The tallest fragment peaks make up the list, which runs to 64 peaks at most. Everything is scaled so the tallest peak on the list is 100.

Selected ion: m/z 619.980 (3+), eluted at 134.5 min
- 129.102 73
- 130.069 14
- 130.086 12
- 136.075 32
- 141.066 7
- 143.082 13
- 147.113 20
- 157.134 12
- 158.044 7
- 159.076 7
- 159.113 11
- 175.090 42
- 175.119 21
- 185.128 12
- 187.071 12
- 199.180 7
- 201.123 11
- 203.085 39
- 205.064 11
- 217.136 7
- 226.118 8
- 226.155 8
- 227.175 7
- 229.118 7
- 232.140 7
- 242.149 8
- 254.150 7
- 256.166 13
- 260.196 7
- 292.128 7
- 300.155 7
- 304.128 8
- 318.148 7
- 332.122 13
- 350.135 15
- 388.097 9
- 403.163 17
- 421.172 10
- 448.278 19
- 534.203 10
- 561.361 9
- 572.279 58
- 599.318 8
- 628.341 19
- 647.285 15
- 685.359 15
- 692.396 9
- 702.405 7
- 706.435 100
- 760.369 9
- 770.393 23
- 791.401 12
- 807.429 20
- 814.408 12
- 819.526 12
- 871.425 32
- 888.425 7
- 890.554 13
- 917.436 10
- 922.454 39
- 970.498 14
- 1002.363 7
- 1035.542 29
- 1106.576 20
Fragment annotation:
- y1, 175.12
- y2, 232.14
- y5, 572.28
- y6, 685.36
- y7, 814.41
- y8, 871.43
- y9, 970.50
- b4, 534.20
- b5, 647.29
- b6, 760.37
- b7, 888.43
- a2, 217.14
ID: MLC[+57.0215]EILQVGELPNEGR (near certain)
Formula: C78H132N22O26S2
Calculated monoisotopic mass: 1856.9125 Da
Bonds covered: 10 of 15
From protein: Engulfment and cell motility protein 2 (Elmo2, Q8BHL5)
Organism: Mus musculus
Precursor neutral mass: 1856.918 Da

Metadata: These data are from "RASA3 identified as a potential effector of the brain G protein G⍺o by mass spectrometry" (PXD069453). Sample species: Mus musculus. Conditions of this sample: material: whole brain lysate immunoprecipitate; treatment: anti-Gαo IP, GDP; dose: 100 µM nucleotide; extract: gel plug in-gel tryptic digest. Enzyme: trypsin. MS used: Q Exactive Plus.